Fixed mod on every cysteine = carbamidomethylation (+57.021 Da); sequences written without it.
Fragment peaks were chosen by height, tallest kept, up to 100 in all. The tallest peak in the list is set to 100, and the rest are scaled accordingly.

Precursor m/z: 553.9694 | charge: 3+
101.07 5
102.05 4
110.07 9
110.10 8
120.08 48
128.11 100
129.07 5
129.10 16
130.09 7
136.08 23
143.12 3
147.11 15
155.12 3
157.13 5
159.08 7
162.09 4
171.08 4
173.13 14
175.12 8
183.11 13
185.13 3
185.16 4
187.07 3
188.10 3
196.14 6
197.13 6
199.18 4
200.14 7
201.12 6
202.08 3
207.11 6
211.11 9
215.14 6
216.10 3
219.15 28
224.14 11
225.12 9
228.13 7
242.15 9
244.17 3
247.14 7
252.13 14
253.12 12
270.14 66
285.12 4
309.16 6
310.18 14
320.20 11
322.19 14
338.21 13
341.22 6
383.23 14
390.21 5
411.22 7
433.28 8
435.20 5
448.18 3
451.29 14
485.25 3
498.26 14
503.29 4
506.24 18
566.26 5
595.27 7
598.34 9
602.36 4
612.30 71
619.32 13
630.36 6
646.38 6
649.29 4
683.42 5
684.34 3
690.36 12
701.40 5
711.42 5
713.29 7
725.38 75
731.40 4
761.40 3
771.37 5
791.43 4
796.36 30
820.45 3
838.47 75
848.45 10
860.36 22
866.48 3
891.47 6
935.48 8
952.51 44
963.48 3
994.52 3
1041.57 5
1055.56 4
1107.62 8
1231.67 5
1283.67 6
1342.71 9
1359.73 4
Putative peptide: YAIHLITSAALACQK, 99%
PTMs: only the fixed ones | Calculated monoisotopic mass: 1658.8814 Da | Precursor mass error: +3.0 ppm | Share of listed intensity explained: 14% | Bonds covered: 9 of 14
Marked peaks: Imm-Q (101.07) | Imm-H (110.07) | y1-H2O (129.10) | y1-NH3 (130.09) | Imm-Y (136.08) | y1 (147.11) | a2 (207.11) | a3 (320.20) | y3 (435.20) | b4 (485.25) | y4 (506.24) | b5 (598.34) | y5 (619.32) | a6 (683.42) | y6 (690.36) | b6 (711.42) | y7 (761.40) | b10 (1041.57)

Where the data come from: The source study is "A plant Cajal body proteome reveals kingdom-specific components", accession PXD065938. Origin (species): Nicotiana benthamiana. The sample: material: leaf nuclear fractions and isolated Cajal bodies; extract: fluorescence-activated sorted nuclei and particles, crosslink reversed; method: label-free, Orbitrap Exploris 480, top20 HCD; pooled peak list. Proteins were cut into peptides with trypsin. The peak lists were processed by MaxQuant, which moves fragments of known charge to their 1+ m/z.